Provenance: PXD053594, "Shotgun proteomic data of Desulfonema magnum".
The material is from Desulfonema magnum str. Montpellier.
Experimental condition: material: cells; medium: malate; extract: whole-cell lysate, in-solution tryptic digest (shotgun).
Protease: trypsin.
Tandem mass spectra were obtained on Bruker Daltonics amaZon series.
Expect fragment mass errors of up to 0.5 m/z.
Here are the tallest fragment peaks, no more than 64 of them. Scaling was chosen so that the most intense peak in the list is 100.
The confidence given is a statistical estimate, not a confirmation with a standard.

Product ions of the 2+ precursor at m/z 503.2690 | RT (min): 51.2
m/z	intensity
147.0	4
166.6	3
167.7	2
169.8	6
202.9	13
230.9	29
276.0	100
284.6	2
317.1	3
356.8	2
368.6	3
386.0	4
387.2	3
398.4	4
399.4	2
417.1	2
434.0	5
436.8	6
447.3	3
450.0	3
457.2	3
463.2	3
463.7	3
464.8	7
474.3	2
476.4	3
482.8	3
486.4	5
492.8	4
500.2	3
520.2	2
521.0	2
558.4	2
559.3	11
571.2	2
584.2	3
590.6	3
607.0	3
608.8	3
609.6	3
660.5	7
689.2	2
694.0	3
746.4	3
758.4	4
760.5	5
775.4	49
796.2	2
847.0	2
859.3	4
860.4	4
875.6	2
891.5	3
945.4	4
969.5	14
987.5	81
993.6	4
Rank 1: TEDTLEGIK
Match confidence: 98%
Formula: C42H72N10O18
Precursor mass error: +20.7 ppm
Bond coverage: 5 of 8
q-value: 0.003
Residues the ladder does not order: T1-E2, D3-T4, L5-E6
Annotated peaks:
  147.0 y1
  317.1 y3
  559.3 y5
  775.4 y7
  230.9 b2
  447.3 b4
  689.2 b6
  746.4 b7
  859.3 b8
  758.4 y7-NH3
  202.9 a2